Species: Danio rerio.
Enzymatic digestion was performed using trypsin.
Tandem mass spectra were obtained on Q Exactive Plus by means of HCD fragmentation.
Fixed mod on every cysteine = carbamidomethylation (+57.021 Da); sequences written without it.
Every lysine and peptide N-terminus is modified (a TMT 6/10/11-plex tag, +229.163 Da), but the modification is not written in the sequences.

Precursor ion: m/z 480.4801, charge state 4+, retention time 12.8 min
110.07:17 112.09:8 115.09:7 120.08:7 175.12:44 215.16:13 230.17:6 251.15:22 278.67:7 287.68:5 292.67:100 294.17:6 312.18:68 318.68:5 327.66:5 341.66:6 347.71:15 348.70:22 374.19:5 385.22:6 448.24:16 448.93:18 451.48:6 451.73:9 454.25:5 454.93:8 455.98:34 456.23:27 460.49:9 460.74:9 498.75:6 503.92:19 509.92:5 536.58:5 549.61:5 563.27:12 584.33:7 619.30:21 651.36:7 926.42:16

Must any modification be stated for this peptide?
Yes. Modification entry: phosphorylation on T3.

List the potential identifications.
RDT[+79.9663]PEEGELRDHR (prob. 0.99)

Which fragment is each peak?
110.07 immonium H | 112.09 immonium R-NH3 | 175.12 y(1) | 230.17 whole tag | 251.15 b(2)++ | 292.67 b(3)-H3PO4++ | 294.17 y(2)-H2O | 312.18 y(2) | 341.66 b(3)++ | 348.70 y(5)++ | 385.22 int(LRD) | 455.98 precursor-H3PO4++++ | 456.23 precursor-H3PO4++++ iso1 | 498.75 b(7)-H3PO4++ | 536.58 b(11)+++ | 563.27 b(8)-H3PO4++ | 584.33 b(3)-H3PO4 | 619.30 y(10)++